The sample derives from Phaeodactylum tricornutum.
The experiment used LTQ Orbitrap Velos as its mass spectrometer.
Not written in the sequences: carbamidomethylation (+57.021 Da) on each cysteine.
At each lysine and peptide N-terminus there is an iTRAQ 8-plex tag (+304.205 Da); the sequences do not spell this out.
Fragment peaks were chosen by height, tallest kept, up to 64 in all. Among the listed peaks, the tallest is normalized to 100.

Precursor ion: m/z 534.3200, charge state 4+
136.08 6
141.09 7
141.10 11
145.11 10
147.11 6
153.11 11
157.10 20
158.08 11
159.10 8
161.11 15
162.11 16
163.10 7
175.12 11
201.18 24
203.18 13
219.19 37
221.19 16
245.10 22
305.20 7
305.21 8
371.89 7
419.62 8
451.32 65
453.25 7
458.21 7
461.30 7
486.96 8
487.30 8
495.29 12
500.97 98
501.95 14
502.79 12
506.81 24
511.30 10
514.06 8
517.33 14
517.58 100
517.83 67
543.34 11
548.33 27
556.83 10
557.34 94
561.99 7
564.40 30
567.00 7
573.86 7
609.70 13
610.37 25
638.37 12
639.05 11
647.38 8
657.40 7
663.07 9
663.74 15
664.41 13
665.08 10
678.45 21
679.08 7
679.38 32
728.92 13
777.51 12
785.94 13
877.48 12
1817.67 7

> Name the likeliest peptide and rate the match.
{"TSSKTPM(ox)VNLK": "85%", "TSSKTP(ox)MVNLK": "15%"}

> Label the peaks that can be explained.
intact tag = 305.21, y(1) = 451.32, internal PM(ox)VN = 458.21, y(6)-NH3++ = 502.79, b(4)++ = 506.81, y(6)++ = 511.30, b(5)-H2O++ = 548.33, b(5)++ = 557.34, y(2) = 564.40, y(3) = 678.45, b(7)++ = 679.38, b(8)++ = 728.92, y(4) = 777.51, b(9)++ = 785.94

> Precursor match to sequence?
Theoretical m/z 534.3222; mass error -4.1 ppm.

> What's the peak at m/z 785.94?
Ion: b(9)++. m/z: 785.94. Corresponds to the first 9 residues (TSSKTPMVN), charge 2+.

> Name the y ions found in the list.
y1, y2, y3, y4 and y6.

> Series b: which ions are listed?
b4, b5, b7, b8 and b9.